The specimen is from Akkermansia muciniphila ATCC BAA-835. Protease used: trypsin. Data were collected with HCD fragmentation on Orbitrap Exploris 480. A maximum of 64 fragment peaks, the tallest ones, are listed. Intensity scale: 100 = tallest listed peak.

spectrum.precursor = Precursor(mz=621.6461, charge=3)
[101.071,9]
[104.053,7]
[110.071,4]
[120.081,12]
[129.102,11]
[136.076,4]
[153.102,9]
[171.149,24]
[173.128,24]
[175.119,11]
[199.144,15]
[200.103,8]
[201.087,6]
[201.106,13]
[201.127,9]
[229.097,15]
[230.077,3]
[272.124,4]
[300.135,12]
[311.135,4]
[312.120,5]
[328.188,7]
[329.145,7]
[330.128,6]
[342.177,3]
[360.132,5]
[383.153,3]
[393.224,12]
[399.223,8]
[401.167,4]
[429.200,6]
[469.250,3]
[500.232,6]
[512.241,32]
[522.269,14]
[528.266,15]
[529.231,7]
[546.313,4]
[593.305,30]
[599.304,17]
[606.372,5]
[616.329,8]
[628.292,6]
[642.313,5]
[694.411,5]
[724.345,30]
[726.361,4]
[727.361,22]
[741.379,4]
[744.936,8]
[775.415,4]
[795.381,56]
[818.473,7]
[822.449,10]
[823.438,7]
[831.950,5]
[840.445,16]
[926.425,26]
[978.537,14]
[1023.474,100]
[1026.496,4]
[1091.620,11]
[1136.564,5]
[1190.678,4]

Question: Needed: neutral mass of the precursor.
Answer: 1861.916 Da, where the mass equals 3 times (m/z − 1.00728).

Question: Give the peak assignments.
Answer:
- y1 +R, 175.119
- y3 +AF, 393.224
- y4 +E, 522.269
- y5 +A, 593.305
- y6 +M, 724.345
- y7 +A, 795.381
- y8 +M, 926.425
- y9 +P, 1023.474
- y9^2, 512.241
- y10 +I, 1136.564
- b2 +VV, 199.144
- b3 +E, 328.188
- b4 +A, 399.223
- b5 +E, 528.266
- b6 +A, 599.304
- b7 +Q, 727.361
- b8 +I, 840.445
- a2, 171.149
- internal AQ, 200.103
- internal EA, 201.087
- internal AEA, 272.124
- internal EAQ-H2O, 311.135
- internal EAE-H2O, 312.120
- internal EAQ, 329.145
- internal EAE, 330.128
- internal EAEA, 401.167
- internal VEAE, 429.200
- imm(Q), 101.071
- imm(M), 104.053
- imm(F), 120.081

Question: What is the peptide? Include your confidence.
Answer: VVEAEAQIPMAMAEAFR
Match confidence: 99%
Could also be: nothing close